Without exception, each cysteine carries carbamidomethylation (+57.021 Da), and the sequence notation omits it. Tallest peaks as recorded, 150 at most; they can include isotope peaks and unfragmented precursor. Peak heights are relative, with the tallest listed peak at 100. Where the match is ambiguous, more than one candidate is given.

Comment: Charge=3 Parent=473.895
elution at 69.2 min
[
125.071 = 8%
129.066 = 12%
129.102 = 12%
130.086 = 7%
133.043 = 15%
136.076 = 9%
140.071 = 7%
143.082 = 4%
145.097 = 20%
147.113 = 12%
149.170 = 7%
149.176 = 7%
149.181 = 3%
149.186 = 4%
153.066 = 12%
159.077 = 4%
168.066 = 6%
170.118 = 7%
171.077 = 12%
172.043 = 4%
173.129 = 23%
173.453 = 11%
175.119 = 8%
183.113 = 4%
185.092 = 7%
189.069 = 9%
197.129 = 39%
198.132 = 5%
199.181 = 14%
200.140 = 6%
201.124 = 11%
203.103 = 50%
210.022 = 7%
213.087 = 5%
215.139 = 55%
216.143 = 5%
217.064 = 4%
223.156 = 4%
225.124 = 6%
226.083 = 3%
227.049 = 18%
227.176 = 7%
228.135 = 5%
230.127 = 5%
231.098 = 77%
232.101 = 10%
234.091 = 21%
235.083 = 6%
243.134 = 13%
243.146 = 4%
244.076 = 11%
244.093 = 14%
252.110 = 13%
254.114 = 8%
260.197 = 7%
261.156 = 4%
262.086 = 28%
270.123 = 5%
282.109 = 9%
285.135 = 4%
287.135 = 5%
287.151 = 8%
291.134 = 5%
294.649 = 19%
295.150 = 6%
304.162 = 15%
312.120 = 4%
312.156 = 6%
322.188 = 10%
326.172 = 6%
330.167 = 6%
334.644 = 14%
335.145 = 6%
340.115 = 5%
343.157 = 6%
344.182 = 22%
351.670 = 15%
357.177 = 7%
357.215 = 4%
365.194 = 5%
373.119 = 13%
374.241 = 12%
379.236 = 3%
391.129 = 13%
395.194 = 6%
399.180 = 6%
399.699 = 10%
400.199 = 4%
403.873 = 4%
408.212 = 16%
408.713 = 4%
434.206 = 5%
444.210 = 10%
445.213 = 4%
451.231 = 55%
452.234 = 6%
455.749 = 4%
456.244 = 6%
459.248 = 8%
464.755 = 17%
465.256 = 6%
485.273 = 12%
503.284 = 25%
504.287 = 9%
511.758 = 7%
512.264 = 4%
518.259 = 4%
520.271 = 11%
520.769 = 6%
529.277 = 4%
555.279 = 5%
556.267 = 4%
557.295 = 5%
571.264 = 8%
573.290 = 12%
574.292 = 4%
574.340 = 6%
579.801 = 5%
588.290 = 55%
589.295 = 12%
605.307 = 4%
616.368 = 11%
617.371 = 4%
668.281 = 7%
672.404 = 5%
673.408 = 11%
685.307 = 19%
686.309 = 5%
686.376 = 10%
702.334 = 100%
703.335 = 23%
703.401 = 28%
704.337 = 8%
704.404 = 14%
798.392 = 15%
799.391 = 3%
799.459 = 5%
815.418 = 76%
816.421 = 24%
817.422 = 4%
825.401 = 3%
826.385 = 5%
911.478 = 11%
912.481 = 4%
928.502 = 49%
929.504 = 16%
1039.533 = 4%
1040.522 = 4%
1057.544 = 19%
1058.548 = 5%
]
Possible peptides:
* TCTELLNHFRE [0.99]
Mods: only the fixed ones | Theoretical neutral mass: 1418.6612 Da | Share of listed intensity explained: 47% | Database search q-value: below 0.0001 | Source protein: Transporter, MotA/TolQ/ExbB proton channel family protein (HMPREF0397_1028, D5RCU3) | Protein positions: 193-203 | Precursor neutral mass: 1418.663 Da | Stretches of unproven order: T1-C2, R10-E11
Peaks accounted for:
imm. C(cam)	133.043
a(2)	234.091
b(2)-H2O	244.076
b(2)	262.086
y(2)-NH3	287.135
y(4)(2+)	294.649
y(4)(2+) iso1	295.150
y(2)	304.162
int. TEL-H2O	326.172
y(5)-NH3(2+)	343.157
int. TEL	344.182
y(5)(2+)	351.670
int. LNH	365.194
int. CTE-H2O	373.119
int. CTE	391.129
int. NHF	399.180
y(6)-NH3(2+)	399.699
y(6)-NH3(2+) iso1	400.199
y(6)(2+)	408.212
y(6)(2+) iso1	408.713
y(3)-NH3	434.206
y(3)	451.231
y(3) iso1	452.234
y(7)-H2O(2+)	455.749
y(7)-NH3(2+)	456.244
y(7)(2+)	464.755
y(7)(2+) iso1	465.256
int. LNHF	512.264
y(8)-H2O(2+)	520.271
y(8)-H2O(2+) iso1	520.769
y(8)(2+)	529.277
int. NHFR	555.279
y(4)-NH3	571.264
y(9)(2+)	579.801
y(4)	588.290
y(4) iso1	589.295
y(5)-NH3	685.307
y(5)-NH3 iso1	686.309
y(5)	702.334
y(5) iso1	703.335
y(5) iso2	704.337
y(6)-NH3	798.392
y(6)-NH3 iso1	799.391
y(6)	815.418
y(6) iso1	816.421
y(6) iso2	817.422
y(7)-NH3	911.478
y(7)-NH3 iso1	912.481
y(7)	928.502
y(7) iso1	929.504
y(8)-H2O	1039.533
y(8)-NH3	1040.522
y(8)	1057.544
y(8) iso1	1058.548

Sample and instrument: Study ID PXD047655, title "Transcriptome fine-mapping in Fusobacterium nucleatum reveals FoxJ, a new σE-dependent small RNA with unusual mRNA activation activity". This one is from Fusobacterium nucleatum subsp. nucleatum ATCC 23726. The sample: strain: ATCC 23726; material: cells; genome: NZ_CP028109.1. Enzyme used for proteolysis: trypsin. Mass spectrometer: Orbitrap Fusion. Fragmentation method: HCD.